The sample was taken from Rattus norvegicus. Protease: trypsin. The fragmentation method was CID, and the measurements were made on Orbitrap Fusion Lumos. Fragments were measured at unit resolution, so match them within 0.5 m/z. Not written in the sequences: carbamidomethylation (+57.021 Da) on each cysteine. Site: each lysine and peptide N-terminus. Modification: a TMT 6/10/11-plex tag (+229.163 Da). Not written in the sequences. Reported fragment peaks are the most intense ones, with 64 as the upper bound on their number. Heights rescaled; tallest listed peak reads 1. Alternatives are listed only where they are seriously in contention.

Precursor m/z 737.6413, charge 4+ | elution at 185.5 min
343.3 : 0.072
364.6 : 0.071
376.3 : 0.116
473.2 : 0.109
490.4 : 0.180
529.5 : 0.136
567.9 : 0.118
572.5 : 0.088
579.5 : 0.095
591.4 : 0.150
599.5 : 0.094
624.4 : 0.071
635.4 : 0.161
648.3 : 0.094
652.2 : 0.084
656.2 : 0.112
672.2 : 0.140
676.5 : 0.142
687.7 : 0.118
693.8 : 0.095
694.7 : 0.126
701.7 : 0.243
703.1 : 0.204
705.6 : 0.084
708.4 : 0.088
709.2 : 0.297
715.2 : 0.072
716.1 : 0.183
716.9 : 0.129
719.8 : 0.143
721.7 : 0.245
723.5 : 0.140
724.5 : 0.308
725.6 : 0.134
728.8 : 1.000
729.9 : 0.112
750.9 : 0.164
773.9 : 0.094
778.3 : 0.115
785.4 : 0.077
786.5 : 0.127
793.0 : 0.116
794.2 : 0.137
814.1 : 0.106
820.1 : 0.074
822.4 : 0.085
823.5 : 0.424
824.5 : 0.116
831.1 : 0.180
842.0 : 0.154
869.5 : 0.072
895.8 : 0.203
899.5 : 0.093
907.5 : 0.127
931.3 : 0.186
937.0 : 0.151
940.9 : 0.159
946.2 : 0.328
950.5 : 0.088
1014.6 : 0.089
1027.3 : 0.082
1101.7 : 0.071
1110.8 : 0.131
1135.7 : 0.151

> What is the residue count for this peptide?
The peptide has 20 residues.

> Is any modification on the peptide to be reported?
None.

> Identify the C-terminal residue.
It is lysine (K).

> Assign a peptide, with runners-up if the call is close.
FLWFPHTENVSIIYQDHTNK, 99%

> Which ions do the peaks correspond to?
376.3 (y1) | 591.4 (y3) | 567.9 (y7(2+)) | 624.4 (y8(2+)) | 724.5 (y10(2+)) | 773.9 (y11(2+)) | 831.1 (y12(2+)) | 895.8 (y13(2+)) | 946.2 (y14(2+)) | 1014.6 (y15(2+)) | 676.5 (b3) | 823.5 (b4) | 529.5 (b6(2+)) | 750.9 (b10(2+)) | 907.5 (b13(2+)) | 1110.8 (b16(2+)) | 785.4 (b11-H2O(2+)) | 842.0 (b12-H2O(2+)) | 1101.7 (b16-H2O(2+)) | 490.4 (y2 or b2) | 824.5 (b4 isotope)